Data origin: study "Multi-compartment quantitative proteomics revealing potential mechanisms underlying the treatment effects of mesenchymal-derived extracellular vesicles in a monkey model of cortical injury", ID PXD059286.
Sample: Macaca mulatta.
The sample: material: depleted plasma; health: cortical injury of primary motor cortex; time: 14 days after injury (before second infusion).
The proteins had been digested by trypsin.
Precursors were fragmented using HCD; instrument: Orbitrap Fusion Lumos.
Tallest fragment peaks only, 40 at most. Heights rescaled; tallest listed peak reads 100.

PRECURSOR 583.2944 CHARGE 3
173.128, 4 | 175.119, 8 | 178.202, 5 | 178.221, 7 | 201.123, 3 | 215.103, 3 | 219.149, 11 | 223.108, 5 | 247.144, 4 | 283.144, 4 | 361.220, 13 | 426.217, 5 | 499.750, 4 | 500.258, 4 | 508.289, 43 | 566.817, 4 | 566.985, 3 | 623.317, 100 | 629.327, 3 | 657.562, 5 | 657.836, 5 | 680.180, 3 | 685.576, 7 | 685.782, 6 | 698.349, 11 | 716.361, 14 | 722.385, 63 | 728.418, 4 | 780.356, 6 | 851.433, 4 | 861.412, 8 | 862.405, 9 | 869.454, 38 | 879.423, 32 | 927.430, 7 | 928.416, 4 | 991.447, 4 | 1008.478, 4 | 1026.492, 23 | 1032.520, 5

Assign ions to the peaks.
175.119 y1+ +R | 361.220 y3+ +SV | 508.289 y4+ +F | 623.317 y5+ +D | 722.385 y6+ +V | 869.454 y7+ +F | 1032.520 y8+ +Y | 629.327 b7+ | 716.361 b8+ +S | 879.423 b9+ +Y | 1026.492 b10+ +F | 698.349 b8-H2O+ | 861.412 b9-H2O+ | 862.405 b9-NH3+ | 1008.478 b10-H2O+ | 851.433 a9+ | 215.103 internal VD | 219.149 internal FV-CO | 247.144 internal FV

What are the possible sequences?
1. VKGGEGTSYFVDFSVR 0.99